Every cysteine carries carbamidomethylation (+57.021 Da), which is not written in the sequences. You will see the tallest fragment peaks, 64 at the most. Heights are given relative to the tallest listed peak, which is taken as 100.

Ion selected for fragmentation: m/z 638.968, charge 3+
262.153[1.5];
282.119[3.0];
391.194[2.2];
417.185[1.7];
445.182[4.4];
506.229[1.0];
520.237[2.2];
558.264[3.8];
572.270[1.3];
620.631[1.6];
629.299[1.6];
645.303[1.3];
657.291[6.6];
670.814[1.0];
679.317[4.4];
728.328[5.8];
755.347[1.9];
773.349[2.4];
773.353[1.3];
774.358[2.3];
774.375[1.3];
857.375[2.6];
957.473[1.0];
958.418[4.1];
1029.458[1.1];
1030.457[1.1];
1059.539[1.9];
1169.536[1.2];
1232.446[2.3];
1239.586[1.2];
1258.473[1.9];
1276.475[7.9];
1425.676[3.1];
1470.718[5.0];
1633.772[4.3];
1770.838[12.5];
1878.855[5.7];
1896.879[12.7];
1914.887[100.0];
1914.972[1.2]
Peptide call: GSHYLSQLATEAHEESR
Certainty: 99%
Modifications: none; Molecular formula: C80H123N25O30; Calculated monoisotopic mass: 1913.8868 Da; Explained intensity: 78%; Bond coverage: 14 of 16; Protein: Cysteine desulfurase (Amuc_0193, B2UM88); Protein's organism: Akkermansia muciniphila
Peak annotations: 262.153 y2, 282.119 b3, 391.194 y3, 417.185 a4, 445.182 b4, 506.229 y9-H2O^2+, 520.237 y4, 558.264 b5, 645.303 b6, 657.291 y5, 670.814 y12-NH3^2+, 679.317 y12^2+, 728.328 y6, 755.347 b7-H2O, 773.353 b7, 857.375 y7, 957.473 b9, 958.418 y8, 1029.458 y9, 1030.457 y9 13C, 1169.536 b11-H2O, 1470.718 y13, 1633.772 y14, 1770.838 y15, 1914.887 parent

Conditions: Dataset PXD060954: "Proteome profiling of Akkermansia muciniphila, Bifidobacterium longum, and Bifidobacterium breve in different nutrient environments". Species of origin: Akkermansia muciniphila ATCC BAA-835. Protease: trypsin. Instrument | timsTOF Pro.